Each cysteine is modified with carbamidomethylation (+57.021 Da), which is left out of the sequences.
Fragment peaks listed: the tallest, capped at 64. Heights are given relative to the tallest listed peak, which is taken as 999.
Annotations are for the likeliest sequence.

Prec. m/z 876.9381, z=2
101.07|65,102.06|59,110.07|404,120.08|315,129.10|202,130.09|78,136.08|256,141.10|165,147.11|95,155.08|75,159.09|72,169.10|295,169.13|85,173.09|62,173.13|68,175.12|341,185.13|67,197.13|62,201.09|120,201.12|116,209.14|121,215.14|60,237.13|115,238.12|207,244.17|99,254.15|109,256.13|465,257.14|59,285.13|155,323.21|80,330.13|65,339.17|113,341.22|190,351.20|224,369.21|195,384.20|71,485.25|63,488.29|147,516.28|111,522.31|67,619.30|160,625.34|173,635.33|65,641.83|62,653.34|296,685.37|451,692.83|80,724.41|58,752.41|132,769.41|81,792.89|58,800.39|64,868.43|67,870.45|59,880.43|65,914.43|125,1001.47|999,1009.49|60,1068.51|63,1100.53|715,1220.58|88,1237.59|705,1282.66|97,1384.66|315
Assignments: y1+ +R at 175.12; y4+ +SFI at 522.31; y5+ +Y at 685.37; y6+ +D at 800.39; y7+ +N at 914.43; y8+ +S at 1001.47; y9+ +V at 1100.53; y10+ +H at 1237.59; y10++ at 619.30; y11+ +F at 1384.66; y11++ at 692.83; y13++ +SL at 792.89; b2+ +PA at 169.10; b3+ +S at 256.13; b4+ +L at 369.21; b5+ +F at 516.28; b6+ +H at 653.34; b7+ +V at 752.41; b10+ +SND at 1068.51; y10-NH3+ at 1220.58; b3-H2O+ at 238.12; b4-H2O+ at 351.20; b6-H2O+ at 635.33; a2+ at 141.10; a4+ at 341.22; a5+ at 488.29; a6+ at 625.34; a7+ at 724.41; precursor-NH3++ at 868.43; internal SL-CO at 173.13; internal SL at 201.12; internal HV-CO at 209.14; internal HV at 237.13; internal FH at 285.13; internal FHV at 384.20; internal SLFH at 485.25; imm. H at 110.07; imm. F at 120.08; imm. Y at 136.08
Match: PASLFHVSNDYSFIR, 0.99
PTMs: none; Molecular formula: C81H117N21O23; Calculated monoisotopic mass: 1751.8631 Da; Precursor error: -0.8 ppm; Matched intensity: 81%; Bonds covered: 11 of 14; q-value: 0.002; Organism: Homo sapiens; Order taken from the database: P1-A2, S12-I14

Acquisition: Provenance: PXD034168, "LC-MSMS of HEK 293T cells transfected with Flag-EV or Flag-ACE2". The material is from Homo sapiens. Experimental condition: strain: HEK293T; material: cell lysate; genotype: Flag-ACE2 overexpression; treatment: bait: Flag-ACE2; extract: anti-FLAG M2 immunoprecipitation, whole gel lane. Protein digestion was performed with trypsin. How were the spectra acquired? On Q Exactive HF, using HCD.